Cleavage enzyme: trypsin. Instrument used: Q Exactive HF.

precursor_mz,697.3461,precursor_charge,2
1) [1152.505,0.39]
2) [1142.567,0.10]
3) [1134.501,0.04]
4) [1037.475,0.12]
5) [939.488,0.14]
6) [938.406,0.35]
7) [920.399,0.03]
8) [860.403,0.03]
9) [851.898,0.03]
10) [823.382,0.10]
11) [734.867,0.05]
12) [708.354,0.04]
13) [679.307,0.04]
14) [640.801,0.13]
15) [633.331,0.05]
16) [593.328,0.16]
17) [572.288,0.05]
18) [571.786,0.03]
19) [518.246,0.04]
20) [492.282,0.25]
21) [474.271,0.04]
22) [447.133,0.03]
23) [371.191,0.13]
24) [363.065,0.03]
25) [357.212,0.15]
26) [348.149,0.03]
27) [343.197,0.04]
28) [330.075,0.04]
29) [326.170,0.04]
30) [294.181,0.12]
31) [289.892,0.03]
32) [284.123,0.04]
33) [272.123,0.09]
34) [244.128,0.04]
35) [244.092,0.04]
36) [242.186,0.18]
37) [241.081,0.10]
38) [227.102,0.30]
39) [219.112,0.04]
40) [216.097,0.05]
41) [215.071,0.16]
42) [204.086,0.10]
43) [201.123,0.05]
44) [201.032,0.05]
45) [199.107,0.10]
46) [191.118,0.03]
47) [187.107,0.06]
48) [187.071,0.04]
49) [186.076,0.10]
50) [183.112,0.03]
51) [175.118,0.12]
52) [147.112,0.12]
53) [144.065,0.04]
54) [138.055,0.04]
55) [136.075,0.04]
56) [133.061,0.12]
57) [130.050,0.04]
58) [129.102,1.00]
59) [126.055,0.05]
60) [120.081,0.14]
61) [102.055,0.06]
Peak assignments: 147.112 (y1); 294.181 (y2); 492.282 (y4); 593.328 (y5); 708.354 (y6); 823.382 (y7); 938.406 (y8); 1037.475 (y9); 1152.505 (y10); 640.801 (y11++); 242.186 (b2); 357.212 (b3); 129.102 (y1-H2O); 474.271 (y4-H2O); 920.399 (y8-H2O); 1134.501 (y10-H2O); 343.197 (internal-KDV); 447.133 (internal-N(+0.98)DDT); 120.081 (imm F)
Interpretation: LKDVN(+0.98)DDTPTFK
Match confidence: near certain
Calculated monoisotopic mass: 1392.6773 Da
Error: +0.3 ppm
Matched intensity: 55%
Bond coverage: 10 of 11
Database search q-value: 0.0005
Residues the ladder does not order: P9-T10